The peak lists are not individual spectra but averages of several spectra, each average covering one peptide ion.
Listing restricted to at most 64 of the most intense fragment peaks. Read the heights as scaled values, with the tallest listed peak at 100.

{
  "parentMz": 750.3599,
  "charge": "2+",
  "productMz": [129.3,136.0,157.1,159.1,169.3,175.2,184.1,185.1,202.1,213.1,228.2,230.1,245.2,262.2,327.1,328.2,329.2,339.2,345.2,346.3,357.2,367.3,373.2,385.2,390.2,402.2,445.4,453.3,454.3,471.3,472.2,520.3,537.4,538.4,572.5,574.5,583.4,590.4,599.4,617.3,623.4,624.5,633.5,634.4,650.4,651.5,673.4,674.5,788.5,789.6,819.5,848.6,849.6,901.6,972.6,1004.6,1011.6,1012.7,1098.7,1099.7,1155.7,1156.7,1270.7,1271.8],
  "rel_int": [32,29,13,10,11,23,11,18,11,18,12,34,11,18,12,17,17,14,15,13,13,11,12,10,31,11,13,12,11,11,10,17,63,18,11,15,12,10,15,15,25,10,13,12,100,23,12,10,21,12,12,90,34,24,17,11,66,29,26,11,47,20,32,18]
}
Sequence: NDDGSYVVLFQSR
Conf.: 99%
Backbone bonds with an ion: 10 of 12
Matched peaks: Imm-Y (136.0); y1-H2O (157.1); y1 (175.2); a2 (202.1); b2-NH3 (213.1); b2 (230.1); y2-NH3 (245.2); y2 (262.2); b3-H2O (327.1); b3-NH3 (328.2); b3 (345.2); y3-NH3 (373.2); b4-NH3 (385.2); y3 (390.2); b4 (402.2); b5-H2O (471.3); y4 (537.4); y4 iso1 (538.4); y5 (650.4); y5 iso1 (651.5); y7 (848.6); y7 iso1 (849.6); y8 (1011.6); y8 iso1 (1012.7); y9 (1098.7); y9 iso1 (1099.7); y10 (1155.7); y10 iso1 (1156.7); y11 (1270.7); y11 iso1 (1271.8)

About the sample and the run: Species: Zea mays. Fragmentation type: HCD. Fragment m/z values are accurate only to about 0.5.